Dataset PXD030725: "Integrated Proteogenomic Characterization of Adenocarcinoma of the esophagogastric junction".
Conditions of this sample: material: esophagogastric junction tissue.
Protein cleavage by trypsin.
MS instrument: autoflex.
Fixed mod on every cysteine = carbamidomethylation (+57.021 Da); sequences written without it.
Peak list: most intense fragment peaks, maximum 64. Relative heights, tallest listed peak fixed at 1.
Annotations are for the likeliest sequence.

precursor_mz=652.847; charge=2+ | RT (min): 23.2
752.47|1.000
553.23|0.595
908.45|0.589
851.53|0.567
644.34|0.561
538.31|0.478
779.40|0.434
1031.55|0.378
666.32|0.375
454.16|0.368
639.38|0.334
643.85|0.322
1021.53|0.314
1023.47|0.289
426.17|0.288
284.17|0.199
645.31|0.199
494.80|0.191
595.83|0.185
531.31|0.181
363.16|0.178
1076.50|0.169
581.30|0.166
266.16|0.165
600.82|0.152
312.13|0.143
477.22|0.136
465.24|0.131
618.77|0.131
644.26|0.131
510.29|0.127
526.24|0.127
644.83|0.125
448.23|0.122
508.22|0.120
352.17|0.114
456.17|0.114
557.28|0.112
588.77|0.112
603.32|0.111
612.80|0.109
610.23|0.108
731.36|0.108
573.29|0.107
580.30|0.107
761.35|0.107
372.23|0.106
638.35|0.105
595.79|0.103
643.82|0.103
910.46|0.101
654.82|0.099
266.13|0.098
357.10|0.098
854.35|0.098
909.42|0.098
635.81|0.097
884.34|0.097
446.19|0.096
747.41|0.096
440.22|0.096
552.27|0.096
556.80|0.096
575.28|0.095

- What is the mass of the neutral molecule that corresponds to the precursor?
  In daltons, 1303.679, from (m/z − 1.00728) × 2.

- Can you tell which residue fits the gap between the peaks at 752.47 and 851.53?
  The gap equals 99.06 and corresponds to valine (V), which has a residue mass of 99.07.

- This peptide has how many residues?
  Number of residues: 11.

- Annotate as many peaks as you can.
  284.17 y2, 639.38 y5, 752.47 y6, 851.53 y7, 494.80 y8^2, 538.31 y9^2, 595.83 y10^2, 454.16 b4, 553.23 b5, 666.32 b6, 779.40 b7, 908.45 b8, 1021.53 b9, 266.16 y2-H2O, 426.17 a4, 643.85 parent-H2O^2, 644.34 parent-NH3^2

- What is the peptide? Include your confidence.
  NDSHVLIELHK
How sure: confident, 99%

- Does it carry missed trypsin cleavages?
  None were missed.